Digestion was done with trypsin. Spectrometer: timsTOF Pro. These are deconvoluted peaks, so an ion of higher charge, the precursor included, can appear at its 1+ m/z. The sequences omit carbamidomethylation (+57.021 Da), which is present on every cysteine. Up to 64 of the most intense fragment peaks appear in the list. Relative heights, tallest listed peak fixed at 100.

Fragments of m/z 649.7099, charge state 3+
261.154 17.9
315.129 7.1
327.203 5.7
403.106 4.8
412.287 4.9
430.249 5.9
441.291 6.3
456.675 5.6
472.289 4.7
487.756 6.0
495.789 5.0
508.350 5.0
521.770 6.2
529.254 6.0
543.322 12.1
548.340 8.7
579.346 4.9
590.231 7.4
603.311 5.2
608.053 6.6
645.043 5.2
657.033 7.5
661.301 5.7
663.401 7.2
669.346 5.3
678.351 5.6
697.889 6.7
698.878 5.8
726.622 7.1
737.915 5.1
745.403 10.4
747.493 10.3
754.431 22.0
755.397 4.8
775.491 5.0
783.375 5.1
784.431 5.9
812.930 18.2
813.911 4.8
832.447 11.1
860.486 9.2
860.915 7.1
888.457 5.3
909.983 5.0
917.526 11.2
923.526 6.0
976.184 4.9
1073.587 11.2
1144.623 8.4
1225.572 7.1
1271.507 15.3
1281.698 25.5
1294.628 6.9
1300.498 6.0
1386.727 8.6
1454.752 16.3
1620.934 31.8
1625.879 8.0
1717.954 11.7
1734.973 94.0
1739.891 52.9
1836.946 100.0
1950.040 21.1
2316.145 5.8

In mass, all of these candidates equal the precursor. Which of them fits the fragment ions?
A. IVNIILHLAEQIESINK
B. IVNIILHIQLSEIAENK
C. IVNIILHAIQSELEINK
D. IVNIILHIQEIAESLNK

C, sequence IVNIILHAIQSELEINK.

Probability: 99%
Assignments: y2 = 261.15, b3 = 327.20, y12++ = 697.89, y6 = 745.40, y13++ = 754.43, y7 = 832.45, y16++ = 917.53, y9 = 1073.59, y10 = 1144.62, y11 = 1281.70, y14 = 1620.93, y15-NH3 = 1717.95, y15 = 1734.97